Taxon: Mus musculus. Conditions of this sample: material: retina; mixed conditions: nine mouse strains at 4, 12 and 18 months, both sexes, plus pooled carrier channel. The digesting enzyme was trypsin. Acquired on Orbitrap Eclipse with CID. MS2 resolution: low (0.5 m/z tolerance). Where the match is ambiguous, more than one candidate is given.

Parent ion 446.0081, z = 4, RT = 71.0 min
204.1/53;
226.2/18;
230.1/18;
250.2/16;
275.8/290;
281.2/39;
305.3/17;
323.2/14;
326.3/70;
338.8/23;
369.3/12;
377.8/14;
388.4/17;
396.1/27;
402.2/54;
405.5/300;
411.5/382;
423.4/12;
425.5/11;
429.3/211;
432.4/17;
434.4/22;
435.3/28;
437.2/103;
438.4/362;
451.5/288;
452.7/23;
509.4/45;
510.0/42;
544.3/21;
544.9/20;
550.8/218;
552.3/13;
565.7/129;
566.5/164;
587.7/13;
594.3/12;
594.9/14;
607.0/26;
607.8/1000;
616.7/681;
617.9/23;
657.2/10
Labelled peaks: [(275.8, "y2++"), (326.3, "y3++"), (338.8, "b3++"), (509.4, "b6++"), (565.7, "b7++"), (616.7, "b8++"), (544.3, "y7-H2O++"), (451.5, "y1 or b5++")]
Sequence: (+304.21)-HFSPEDLTVK(+304.21)
Conf.: almost certain
Could also be: n/a
Modified residues: a TMTpro tag on the N-terminus and a TMTpro tag on K10 | Theoretical neutral mass: 1780.0016 Da | Precursor mass error: +0.9 ppm | Bond coverage: 4 of 9 | From protein: Alpha-crystallin A chain (Cryaa, P24622) | Position in protein: 102-111